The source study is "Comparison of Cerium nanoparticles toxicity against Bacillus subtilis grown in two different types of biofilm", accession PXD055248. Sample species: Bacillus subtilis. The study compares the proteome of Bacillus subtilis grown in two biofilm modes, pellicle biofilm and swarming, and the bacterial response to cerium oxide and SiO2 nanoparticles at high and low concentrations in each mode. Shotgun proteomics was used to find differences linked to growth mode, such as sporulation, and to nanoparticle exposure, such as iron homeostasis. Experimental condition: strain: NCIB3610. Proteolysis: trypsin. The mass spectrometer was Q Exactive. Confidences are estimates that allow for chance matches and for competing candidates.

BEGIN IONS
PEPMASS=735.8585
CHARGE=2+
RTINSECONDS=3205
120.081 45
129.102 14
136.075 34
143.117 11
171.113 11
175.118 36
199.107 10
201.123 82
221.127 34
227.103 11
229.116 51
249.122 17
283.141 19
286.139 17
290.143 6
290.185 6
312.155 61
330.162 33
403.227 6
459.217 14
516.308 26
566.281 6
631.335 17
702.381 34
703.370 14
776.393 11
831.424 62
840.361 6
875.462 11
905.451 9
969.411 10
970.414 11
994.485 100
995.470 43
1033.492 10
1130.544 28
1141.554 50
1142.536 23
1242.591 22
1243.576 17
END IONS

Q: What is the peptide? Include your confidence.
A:
  DLTFYEADLLDR (prob. 99%)

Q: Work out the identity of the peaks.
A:
- 994.485: y8
- 201.123: a2
- 831.424: y7
- 312.155: b3-H2O
- 229.116: b2
- 1141.554: y9
- 120.081: imm. F
- 175.118: y1
- 221.127: internal TF-CO
- 136.075: imm. Y
- 702.381: y6
- 330.162: b3
- 516.308: y4
- 1242.591: y10
- 249.122: internal TF
- 631.335: y5
- 459.217: b4-H2O
- 840.361: b7
- 403.227: y3
- 290.143: y2

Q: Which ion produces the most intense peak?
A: mz=994.485; ion=y8; description=the last 8 residues (YEADLLDR), charge 1+

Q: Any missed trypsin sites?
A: No missed sites.

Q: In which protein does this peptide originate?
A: UDP-glucose 4-epimerase (galE, P55180), residues 51 to 62.

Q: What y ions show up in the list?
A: y1, y2, y3, y4, y5, y6, y7, y8, y9 and y10.